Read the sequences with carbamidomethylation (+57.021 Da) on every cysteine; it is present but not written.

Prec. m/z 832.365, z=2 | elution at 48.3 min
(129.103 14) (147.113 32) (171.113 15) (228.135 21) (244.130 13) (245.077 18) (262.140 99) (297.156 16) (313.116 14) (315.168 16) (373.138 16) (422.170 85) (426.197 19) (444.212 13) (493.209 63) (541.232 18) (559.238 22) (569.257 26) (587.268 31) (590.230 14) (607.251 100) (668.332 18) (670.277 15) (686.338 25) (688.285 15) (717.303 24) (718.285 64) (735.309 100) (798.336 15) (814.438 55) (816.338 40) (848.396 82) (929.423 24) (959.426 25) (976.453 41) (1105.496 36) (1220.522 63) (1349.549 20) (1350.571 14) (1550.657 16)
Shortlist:
  LGGSEDEQIQNACDK: high, 99%
Formula: C65H106N20O29S
Calculated monoisotopic mass: 1662.7155 Da
Bonds covered: 14 of 14
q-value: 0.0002
Identified fragments: 735.31 = y6 | 607.25 = y5 | 262.14 = y2 | 422.17 = y3 | 848.40 = y7 | 718.29 = y6-NH3 | 1220.52 = y10 | 493.21 = y4 | 976.45 = y8 | 816.34 = b8 | 1105.50 = y9 | 147.11 = y1 | 959.43 = y8-NH3 | 717.30 = y6-H2O | 929.42 = b9 | 559.24 = b6 | 228.14 = b3 | 426.20 = b5-H2O | 541.23 = b6-H2O | 245.08 = int ED | 373.14 = int DEQ | 297.16 = b4-H2O | 1550.66 = y14 | 315.17 = b4 | 171.11 = b2 | 688.29 = b7 | 798.34 = b8-H2O | 590.23 = y5-NH3 | 129.10 = y1-H2O | 444.21 = b5 | 244.13 = y2-H2O

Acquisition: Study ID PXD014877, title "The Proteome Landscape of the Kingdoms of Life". Recorded for this sample: organism: Gallus gallus; fraction: high-pH fraction 7. Enzyme: trypsin. Instrument: Q Exactive; fragmentation: HCD.